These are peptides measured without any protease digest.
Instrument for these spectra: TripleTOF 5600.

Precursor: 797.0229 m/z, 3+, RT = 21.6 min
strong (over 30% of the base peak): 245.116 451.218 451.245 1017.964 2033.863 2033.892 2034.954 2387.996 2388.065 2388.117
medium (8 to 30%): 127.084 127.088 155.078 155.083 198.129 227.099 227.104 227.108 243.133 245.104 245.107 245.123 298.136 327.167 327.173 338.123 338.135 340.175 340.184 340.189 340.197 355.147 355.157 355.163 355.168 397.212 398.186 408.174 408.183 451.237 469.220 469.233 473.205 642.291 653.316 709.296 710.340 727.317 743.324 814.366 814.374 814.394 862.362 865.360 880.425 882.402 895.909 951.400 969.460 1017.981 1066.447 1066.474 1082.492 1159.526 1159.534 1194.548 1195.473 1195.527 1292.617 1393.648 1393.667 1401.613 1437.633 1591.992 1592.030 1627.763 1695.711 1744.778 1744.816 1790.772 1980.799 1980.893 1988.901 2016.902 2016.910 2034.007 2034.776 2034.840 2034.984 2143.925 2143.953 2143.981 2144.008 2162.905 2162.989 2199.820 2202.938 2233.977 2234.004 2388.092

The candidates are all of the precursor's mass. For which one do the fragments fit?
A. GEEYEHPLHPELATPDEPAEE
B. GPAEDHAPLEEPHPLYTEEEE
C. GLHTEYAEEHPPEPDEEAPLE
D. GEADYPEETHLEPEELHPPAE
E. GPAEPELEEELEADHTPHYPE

The peptide is GPAEPELEEELEADHTPHYPE (E).

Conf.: high
Labelled peaks: 127.088 [a2], 155.083 [b2], 227.104 [y2-H2O], 245.116 [y2], 327.167 [a4], 355.163 [b4], 408.174 [y3], 642.291 [y5], 743.324 [y6], 895.909 [y15-H2O++], 1017.964 [y17++], 1066.447 [y9], 1082.492 [y18++], 1194.548 [b11], 1437.633 [y12], 1695.711 [y14], 1790.772 [y15-H2O], 2016.902 [y17-H2O]